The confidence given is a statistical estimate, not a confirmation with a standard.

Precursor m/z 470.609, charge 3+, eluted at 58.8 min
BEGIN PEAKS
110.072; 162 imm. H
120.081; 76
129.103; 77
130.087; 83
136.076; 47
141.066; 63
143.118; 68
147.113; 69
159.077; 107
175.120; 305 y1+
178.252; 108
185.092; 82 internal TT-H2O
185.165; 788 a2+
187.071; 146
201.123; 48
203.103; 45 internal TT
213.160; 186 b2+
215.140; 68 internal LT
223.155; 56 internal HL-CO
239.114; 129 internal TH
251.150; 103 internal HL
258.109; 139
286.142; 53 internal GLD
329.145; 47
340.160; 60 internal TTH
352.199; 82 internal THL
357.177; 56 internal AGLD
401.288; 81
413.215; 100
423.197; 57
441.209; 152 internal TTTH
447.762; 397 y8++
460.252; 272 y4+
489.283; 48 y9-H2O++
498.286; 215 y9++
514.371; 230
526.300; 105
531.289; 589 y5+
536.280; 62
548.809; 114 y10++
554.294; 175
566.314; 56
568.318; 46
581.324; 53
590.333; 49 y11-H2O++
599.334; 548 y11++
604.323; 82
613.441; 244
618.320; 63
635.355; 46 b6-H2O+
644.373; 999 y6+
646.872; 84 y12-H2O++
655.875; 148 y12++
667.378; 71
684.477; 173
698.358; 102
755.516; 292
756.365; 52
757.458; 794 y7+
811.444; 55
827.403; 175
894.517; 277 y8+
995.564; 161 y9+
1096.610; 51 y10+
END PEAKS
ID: VLTTTHLLAGLDR
Est. probability: 99%
Modified residues: none | Molecular formula: C62H108N18O19 | Theoretical neutral mass: 1408.8038 Da | Explained intensity: 68% | Backbone bonds with an ion: 10 of 12 | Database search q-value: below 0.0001 | Measured neutral mass: 1408.805 Da | Residues whose order the peaks leave open: G10-D12
Apparently also in the isolation window: GEAAVLLLR/2 at m/z 471.29, with b2+ 187.071, b3+ 258.109, b4+ 329.145, y3+ 401.288, y4+ 514.371, y5+ 613.441, y6+ 684.477, y7+ 755.516

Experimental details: The specimen is from Moorella thermoacetica ATCC 39073. The sample: strain: ATCC 39073. The protein sample was treated with trypsin for digestion. Data were collected with HCD fragmentation on Orbitrap Fusion Lumos.